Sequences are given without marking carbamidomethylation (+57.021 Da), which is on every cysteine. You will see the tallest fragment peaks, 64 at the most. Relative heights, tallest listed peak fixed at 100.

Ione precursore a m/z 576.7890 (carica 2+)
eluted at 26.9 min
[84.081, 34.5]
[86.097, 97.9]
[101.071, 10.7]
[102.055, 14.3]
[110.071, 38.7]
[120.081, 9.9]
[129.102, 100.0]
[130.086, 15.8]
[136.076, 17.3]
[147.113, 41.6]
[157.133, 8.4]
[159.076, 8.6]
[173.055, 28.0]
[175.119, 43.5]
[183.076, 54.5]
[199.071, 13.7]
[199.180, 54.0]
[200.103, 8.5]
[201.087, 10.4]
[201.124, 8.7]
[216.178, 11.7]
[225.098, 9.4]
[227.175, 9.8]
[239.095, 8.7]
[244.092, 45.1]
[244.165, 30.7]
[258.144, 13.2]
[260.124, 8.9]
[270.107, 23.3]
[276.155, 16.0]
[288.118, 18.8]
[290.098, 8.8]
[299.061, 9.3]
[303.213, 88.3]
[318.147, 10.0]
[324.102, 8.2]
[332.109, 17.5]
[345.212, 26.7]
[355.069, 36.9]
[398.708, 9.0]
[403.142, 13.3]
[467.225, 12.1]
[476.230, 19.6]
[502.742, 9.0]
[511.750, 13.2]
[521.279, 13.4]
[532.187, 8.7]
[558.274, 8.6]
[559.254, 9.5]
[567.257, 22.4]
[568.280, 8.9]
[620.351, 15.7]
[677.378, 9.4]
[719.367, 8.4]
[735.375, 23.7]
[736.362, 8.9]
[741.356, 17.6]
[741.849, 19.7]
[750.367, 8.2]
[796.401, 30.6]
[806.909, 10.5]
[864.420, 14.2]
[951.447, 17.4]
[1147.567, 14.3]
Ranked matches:
1. DGAICYKPTK | confident
Bonds covered: 5 of 9
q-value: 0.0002
Source protein: Lymphocyte antigen 75 (Ly75, Q60767)
Residues: 1508-1517
Species: Mus musculus
Explained peaks: 84.08 Imm-K-NH3, 86.10 Imm-L/I, 129.10 y1-H2O+, 130.09 y1-NH3+, 136.08 Imm-Y, 147.11 y1+, 173.06 b2+, 244.09 b3+, 345.21 y3+, 398.71 y6++, 568.28 parent-NH3++, 796.40 y6+

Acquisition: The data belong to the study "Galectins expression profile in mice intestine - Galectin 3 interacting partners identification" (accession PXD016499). Sample organism: Mus musculus. Experimental condition: strain: C57BL/6; material: jejunum enterocytes. Digestion enzyme: trypsin. Ions fragmented via HCD.